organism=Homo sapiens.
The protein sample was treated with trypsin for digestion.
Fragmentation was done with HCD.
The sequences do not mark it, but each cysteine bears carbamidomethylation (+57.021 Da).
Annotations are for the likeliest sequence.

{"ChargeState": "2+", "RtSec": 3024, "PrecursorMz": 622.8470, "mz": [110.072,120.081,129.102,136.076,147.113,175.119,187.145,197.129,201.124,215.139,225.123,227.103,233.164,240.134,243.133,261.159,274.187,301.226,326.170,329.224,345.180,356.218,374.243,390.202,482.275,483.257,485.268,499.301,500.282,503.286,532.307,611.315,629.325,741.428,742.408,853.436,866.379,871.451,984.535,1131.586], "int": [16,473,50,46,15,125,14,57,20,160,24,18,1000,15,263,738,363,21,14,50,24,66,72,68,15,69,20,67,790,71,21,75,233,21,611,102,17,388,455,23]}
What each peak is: y1 175.119 | y2 274.187 | y4 500.282 | y5 629.325 | y6 742.408 | y7 871.451 | y8 984.535 | b2 261.159 | b3 374.243 | b4 503.286 | y4-H2O 482.275 | y4-NH3 483.257 | y5-H2O 611.315 | y7-H2O 853.436 | a2 233.164 | int LE-CO 215.139 | int LE-H2O 225.123 | int EP 227.103 | int LE 243.133 | int PQ(deam)V 326.170 | int LEL 356.218 | int FLE 390.202 | imm F 120.081
Peptide candidates:
1) LFLELEPQ(deam)VR | confident, 99%
Modified residues: deamidation on Q8
Error: -1.4 ppm
Cleavages seen: 7 of 9
Measured neutral mass: 1243.679 Da